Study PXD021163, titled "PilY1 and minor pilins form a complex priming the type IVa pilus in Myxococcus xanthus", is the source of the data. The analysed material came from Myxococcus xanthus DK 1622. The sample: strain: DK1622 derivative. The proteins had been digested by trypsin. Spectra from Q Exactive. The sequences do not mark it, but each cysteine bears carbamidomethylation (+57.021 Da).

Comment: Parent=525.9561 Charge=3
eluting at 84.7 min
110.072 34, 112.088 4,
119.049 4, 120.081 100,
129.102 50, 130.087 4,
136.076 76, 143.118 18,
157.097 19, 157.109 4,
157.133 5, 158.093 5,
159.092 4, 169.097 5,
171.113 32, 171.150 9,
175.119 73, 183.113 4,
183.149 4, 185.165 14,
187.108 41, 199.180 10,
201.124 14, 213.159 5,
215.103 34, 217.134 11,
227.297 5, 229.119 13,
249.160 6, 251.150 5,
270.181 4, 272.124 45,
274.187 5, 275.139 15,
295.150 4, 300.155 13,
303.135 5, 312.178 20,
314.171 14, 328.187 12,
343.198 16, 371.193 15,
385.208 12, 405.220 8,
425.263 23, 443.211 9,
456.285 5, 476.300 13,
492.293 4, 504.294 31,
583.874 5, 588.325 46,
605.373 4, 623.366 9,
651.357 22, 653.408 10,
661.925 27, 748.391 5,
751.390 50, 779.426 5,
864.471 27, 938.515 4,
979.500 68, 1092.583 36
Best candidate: LGVDVIDLYYLHR - near certain
Bond coverage: 11 of 12 | From protein: Oxidoreductase, aldo/keto reductase family (MXAN_0303, Q1DFJ0) | Taxon: Myxococcus xanthus | Order not fixed by the main ion series: L1-G2
Annotation:
  175.12 y1
  312.18 y2
  425.26 y3
  588.33 y4
  751.39 y5
  864.47 y6
  979.50 y7
  1092.58 y8
  171.11 b2
  270.18 b3
  385.21 b4
  157.11 y1-H2O
  158.09 y1-NH3
  295.15 y2-NH3
  143.12 a2
  129.10 internal GV-CO
  157.10 internal GV
  185.17 internal VI-CO
  187.11 internal VD-CO
  201.12 internal ID-CO
  213.16 internal VI
  215.10 internal VD
  229.12 internal ID
  251.15 internal LH
  272.12 internal GVD
  314.17 internal VDV
  328.19 internal DVI
  371.19 internal GVDV
  443.21 internal DVID
  110.07 imm(H)
  112.09 imm(R-NH3)
  136.08 imm(Y)